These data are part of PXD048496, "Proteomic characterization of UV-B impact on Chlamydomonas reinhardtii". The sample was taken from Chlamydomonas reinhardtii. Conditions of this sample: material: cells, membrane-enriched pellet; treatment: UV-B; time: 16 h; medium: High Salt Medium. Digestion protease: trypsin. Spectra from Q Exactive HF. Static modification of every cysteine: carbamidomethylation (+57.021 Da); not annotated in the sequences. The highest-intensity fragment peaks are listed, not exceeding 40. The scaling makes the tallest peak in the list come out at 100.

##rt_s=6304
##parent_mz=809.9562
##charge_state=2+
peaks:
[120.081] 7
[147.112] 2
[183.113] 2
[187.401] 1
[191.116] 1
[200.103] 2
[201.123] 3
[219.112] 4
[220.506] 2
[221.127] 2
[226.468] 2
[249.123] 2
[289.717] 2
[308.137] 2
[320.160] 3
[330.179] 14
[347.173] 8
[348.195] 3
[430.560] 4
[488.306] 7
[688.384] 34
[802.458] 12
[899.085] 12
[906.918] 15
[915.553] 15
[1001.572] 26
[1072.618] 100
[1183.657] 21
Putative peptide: VTFAQASLIAEDLLK, probability 99%
Modified residues: none; Molecular formula: C74H123N17O23; Bond coverage: 7 of 14; Protein match: F-ATPase gamma subunit (CHLRE_15g635850v5, A0A2K3CWG2); Residues: 177-191; Residues the ladder does not order: V1-T2, A4-Q5, S7-I9, A10-E11, D12-L14
Peak assignments:
- Imm-F, 120.081
- y1, 147.112
- b2-H2O, 183.113
- int. FA-CO, 191.116
- int. AQ, 200.103
- b2, 201.123
- int. FA, 219.112
- int. TF-CO, 221.127
- int. TF, 249.123
- int. TFA, 320.160
- b3-H2O, 330.179
- int. FAQ, 347.173
- b3, 348.195
- y4, 488.306
- y6, 688.384
- y9, 1001.572
- y10, 1072.618
- y11-NH3, 1183.657